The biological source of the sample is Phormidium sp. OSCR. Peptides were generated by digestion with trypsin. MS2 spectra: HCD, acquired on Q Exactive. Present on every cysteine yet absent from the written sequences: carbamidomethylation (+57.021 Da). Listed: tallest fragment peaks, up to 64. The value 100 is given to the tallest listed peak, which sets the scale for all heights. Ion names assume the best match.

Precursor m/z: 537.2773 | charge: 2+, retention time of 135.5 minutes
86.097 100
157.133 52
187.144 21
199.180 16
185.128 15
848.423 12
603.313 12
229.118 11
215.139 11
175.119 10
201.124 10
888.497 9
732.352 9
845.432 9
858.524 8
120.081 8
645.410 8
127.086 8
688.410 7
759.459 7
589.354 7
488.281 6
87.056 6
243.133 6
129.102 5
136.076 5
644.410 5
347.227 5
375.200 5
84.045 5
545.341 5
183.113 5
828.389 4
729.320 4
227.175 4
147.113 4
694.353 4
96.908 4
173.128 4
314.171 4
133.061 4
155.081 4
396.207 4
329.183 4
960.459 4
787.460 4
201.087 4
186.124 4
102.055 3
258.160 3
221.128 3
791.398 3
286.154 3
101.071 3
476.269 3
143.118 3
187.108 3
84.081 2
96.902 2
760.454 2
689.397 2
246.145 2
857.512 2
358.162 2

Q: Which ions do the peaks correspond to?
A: 84.045 immonium E-H2O, 86.097 immonium L/I, 102.055 immonium E, 175.119 y1, 201.124 a2, 229.118 b2, 286.154 y2-H2O, 314.171 internal-LAE, 358.162 y6-NH3^2+, 375.200 y3, 488.281 y4, 603.313 y5, 732.352 y6, 845.432 y7, 960.459 y8

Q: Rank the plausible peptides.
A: LDLEDLAER (confident)

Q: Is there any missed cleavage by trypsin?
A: No missed sites.

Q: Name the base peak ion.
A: The peak at m/z 86.097 comes from immonium L/I, that is, the immonium ion of leucine or isoleucine.